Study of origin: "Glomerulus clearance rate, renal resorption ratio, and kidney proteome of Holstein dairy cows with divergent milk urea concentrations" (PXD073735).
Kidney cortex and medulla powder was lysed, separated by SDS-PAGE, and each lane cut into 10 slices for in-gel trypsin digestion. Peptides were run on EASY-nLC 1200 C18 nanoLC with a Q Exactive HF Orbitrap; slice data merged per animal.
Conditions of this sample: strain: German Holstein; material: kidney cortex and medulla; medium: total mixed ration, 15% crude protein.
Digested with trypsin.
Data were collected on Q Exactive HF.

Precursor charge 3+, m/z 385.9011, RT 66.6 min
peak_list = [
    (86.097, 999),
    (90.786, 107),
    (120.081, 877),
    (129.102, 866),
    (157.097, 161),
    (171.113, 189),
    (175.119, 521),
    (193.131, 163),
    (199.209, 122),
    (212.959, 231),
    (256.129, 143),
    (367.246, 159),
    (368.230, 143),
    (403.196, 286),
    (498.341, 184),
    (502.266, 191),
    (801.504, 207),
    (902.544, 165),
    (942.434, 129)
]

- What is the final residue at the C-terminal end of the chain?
  That is arginine (R).

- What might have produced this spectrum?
  GVPTGFVLPIR (confidence 99%)

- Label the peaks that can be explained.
  imm L/I	86.10
imm F	120.08
a(2)	129.10
b(2)	157.10
y(1)	175.12
y(3)²⁺	193.13
internal-PTG	256.13
y(3)-H2O	367.25
y(3)-NH3	368.23
internal-PTGF	403.20
y(4)	498.34
internal-PTGFV	502.27
y(7)	801.50
y(8)	902.54

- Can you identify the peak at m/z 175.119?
  For m/z 175.119, the assignment is y(1): the last residue (R), charge 1+.

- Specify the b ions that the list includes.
  b2.